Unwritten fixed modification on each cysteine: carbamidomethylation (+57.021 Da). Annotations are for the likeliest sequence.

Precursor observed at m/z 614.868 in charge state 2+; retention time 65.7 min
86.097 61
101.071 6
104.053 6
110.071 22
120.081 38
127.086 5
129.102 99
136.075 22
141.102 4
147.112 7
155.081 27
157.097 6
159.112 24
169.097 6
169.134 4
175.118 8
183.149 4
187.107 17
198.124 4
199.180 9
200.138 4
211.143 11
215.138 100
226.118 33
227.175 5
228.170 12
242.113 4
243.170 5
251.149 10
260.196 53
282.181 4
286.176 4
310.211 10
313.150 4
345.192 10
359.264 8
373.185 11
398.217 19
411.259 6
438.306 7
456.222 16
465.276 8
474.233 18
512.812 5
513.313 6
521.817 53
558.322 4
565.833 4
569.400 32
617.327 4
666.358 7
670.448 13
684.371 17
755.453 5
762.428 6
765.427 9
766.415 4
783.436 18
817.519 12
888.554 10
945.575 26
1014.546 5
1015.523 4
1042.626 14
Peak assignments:
- 260.196: y2 +KL
- 359.264: y3 +V
- 569.400: y5 +PL
- 670.448: y6 +T
- 817.519: y7 +F
- 888.554: y8 +A
- 945.575: y9 +G
- 1042.626: y10 +P
- 521.817: y10(2+)
- 187.107: b2 +VS
- 243.170: y2-17
- 512.812: y10-18(2+)
- 169.097: b2-18
- 159.112: a2
- 226.118: int. PGA
- 242.113: int. SPG
- 310.211: int. PLV
- 313.150: int. SPGA
- 373.185: int. PGAF
- 411.259: int. TPLV
- 438.306: int. PLVK
- 474.233: int. PGAFT
- 86.097: imm. L/I
- 120.081: imm. F
Possible identities: {"VSPGAFTPLVKL": 0.99}
Modified residues: none
Monoisotopic mass: 1227.7227 Da
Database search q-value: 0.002
Precursor neutral mass: 1227.721 Da
Peptide ends: one end was not made by the enzyme

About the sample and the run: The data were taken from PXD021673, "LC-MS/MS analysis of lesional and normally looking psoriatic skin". The biological source of the sample is Homo sapiens. Experimental condition: material: healthy skin; clinical group: healthy volunteer. Digest: trypsin. Tandem mass spectra were obtained on Q Exactive by means of HCD fragmentation.